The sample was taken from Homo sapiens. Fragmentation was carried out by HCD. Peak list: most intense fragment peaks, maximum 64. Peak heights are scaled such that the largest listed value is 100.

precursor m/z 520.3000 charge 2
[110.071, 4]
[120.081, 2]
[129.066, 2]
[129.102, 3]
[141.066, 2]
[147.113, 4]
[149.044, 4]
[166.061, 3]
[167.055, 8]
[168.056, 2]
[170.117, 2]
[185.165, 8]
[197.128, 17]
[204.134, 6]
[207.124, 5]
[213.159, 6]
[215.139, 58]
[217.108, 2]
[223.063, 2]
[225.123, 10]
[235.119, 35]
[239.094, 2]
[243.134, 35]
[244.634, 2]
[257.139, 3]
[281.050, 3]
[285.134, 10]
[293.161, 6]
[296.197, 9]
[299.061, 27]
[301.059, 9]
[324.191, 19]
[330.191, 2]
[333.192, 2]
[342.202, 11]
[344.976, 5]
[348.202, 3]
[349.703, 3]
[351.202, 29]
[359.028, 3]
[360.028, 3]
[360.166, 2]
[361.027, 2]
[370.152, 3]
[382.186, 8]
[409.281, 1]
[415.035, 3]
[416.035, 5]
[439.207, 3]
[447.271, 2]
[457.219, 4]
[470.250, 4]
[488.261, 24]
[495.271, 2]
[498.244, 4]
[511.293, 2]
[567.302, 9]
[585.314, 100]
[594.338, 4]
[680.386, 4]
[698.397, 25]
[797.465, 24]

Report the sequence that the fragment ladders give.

In neutral form, the 2+ precursor at m/z 520.3000 has a mass of 1038.585 Da.

We read the y series from the C-terminus, starting from water plus a proton (19.018):
y1 147.113: +128.095 = K
y2 204.134: +57.021 = G
y3 351.202: +147.068 = F
y4 488.261: +137.059 = H
y5 585.314: +97.053 = P
y6 698.397: +113.083 = L/I
y7 797.465: +99.068 = V
Going from the last y ion to the whole peptide (MH+): 242.13 = a gap that may be E + L/I, or K + N (this step gives no order)

b ladder, starting at 1.007 for a proton, read from the N-terminus:
b2 243.134: +242.127 = a gap that may be E + L/I, or K + N (this step gives no order)
b3 342.202: +99.068 = V

These singly charged ions give only part of the sequence: (242.127 Da)VLPHFGK. L is written for L/I.

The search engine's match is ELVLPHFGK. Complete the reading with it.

- EL: calculated 242.127, observed 242.127
Whole peptide: calculated 1038.586 Da, measured 1038.585.

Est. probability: 99%
Fragment matches: {"y1": 147.113, "y2": 204.134, "y3": 351.202, "y4": 488.261, "y4^2": 244.634, "y5": 585.314, "y5^2": 293.161, "y6": 698.397, "y6^2": 349.703, "y7": 797.465, "b2": 243.134, "b3": 342.202, "y1-H2O": 129.102, "y3-H2O": 333.192, "y4-H2O": 470.250, "b2-H2O": 225.123, "b3-H2O": 324.191, "a2": 215.139, "prec-H2O^2": 511.293, "internal LV-CO": 185.165, "internal PH-CO": 207.124, "internal LV": 213.159, "internal PH": 235.119, "internal HF-CO": 257.139, "internal HF": 285.134, "internal LPH": 348.202, "internal PHF": 382.186, "internal PHFG": 439.207, "internal VLPH": 447.271, "internal LPHF": 495.271, "Imm-H": 110.071, "Imm-F": 120.081}